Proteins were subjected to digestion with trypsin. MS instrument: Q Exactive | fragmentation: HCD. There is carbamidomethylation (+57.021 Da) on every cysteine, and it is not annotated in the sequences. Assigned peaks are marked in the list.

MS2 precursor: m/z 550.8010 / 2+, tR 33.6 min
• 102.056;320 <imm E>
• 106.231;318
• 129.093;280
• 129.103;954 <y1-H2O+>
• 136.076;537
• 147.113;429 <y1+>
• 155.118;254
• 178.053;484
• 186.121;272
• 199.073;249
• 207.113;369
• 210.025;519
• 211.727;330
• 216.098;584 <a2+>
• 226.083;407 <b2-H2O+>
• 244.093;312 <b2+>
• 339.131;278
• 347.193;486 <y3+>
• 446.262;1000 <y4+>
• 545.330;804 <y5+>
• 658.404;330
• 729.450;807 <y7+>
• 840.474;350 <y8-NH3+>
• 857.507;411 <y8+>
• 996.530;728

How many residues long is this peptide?
A total of 10 residues.

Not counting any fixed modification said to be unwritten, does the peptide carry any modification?
No, nothing to report.

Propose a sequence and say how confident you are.
NEQALVVAEK
Assignment confidence: 99%